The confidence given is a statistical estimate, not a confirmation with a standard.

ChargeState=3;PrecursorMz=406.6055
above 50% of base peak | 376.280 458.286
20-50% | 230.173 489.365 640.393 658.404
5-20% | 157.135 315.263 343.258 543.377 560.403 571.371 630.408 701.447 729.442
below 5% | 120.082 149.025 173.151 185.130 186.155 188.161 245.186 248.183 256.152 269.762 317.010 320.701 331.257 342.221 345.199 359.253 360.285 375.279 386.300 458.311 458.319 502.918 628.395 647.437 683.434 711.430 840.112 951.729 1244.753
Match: [+229.1629]-IDLSAIK[+229.1629]
Match confidence: high
Lower-ranked matches: nothing close
Elemental formula: C50[13C]8H102N10[15N]2O15
Calculated monoisotopic mass: 1216.7797 Da
Mass error: +12.3 ppm
Intensity explained: 90%
Bond coverage: 6 of 6
Stretches of unproven order: none
Fragment matches: 157.14 int(AI-CO) | 185.13 int(AI) | 230.17 whole tag | 245.19 y2++ | 315.26 a1 | 343.26 b1 | 359.25 y1-NH3 | 376.28 y1 | 458.29 b2 | 489.37 y2 | 543.38 a3 | 560.40 y3 | 571.37 b3 | 630.41 y4-NH3 | 640.39 b4-H2O | 647.44 y4 | 658.40 b4 | 701.45 a5 | 711.43 b5-H2O | 729.44 b5

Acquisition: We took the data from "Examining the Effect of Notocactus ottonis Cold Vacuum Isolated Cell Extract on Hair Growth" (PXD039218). Sample details: organism: Mus musculus; material: skin; treatment: vehicle (propylene glycol, ethanol, water); time: 1 week; fraction: 4. Proteins were digested with trypsin. Mass spectrometer Q Exactive, fragmentation HCD.